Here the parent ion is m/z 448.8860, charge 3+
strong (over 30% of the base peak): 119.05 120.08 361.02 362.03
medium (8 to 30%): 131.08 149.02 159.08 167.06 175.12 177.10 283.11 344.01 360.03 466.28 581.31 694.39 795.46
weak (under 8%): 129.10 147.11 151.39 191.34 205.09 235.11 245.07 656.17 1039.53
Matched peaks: 120.08 -> imm F, 131.08 -> a2, 159.08 -> b2, 175.12 -> y1, 466.28 -> y3, 581.31 -> y4, 694.39 -> y5
ID: TGFDETLDKYR
Estimated probability: 0.99
Elemental formula: C59H89N15O21
Share of listed intensity explained: 26%
From protein: DNA mismatch repair protein HexA (hexA, P0A3R3)
Residues: 414-424
Residues whose order the peaks leave open: T1-G2, F3-T6, K9-Y10

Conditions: This sample is of Streptococcus pneumoniae TIGR4 origin. Proteins were cut into peptides with trypsin. The spectra were recorded on Q Exactive HF.